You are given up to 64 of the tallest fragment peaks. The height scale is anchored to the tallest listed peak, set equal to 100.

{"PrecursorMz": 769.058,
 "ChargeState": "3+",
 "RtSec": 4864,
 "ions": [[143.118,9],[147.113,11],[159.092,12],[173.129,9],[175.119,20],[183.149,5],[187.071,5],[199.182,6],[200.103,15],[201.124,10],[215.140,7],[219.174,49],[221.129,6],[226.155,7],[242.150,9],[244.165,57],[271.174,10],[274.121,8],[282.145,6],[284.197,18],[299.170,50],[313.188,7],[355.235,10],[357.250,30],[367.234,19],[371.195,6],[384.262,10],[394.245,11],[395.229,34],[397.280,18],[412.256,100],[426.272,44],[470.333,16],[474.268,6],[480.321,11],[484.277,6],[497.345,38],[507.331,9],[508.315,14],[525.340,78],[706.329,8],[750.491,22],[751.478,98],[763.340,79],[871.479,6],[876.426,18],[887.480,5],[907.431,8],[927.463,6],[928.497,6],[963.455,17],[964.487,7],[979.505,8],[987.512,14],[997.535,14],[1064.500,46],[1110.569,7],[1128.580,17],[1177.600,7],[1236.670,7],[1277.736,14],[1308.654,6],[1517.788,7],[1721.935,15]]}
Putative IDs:
1. EGLALINGTQMITSLGCEAVER - 99%
Mods: none | Elemental formula: C96H165N27O34S2 | Monoisotopic mass: 2304.1454 Da | Taxon: Homo sapiens
Peaks accounted for: 175.119 -> y1; 474.268 -> y4; 706.329 -> y6; 763.340 -> y7; 876.426 -> y8; 963.455 -> y9; 1064.500 -> y10; 1177.600 -> y11; 1308.654 -> y12; 187.071 -> b2; 371.195 -> b4; 484.277 -> b5; 997.535 -> b10; 1128.580 -> b11; 282.145 -> b3-H2O; 979.505 -> b10-H2O; 1110.569 -> b11-H2O; 242.150 -> GLA internal; 274.121 -> LGC internal; 355.235 -> GLAL internal; 412.256 -> ALIN internal

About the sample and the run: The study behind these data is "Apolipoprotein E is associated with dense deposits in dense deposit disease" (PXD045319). Sample species: Homo sapiens. FFPE kidney sections; glomeruli laser-microdissected, heat-extracted in Tris/zwittergent, reduced (TCEP), alkylated, trypsin/LysC digested; nanoLC C18 80-min gradient, DDA on Orbitrap Exploris 480 or Q Exactive HF. Proteins were subjected to digestion with trypsin.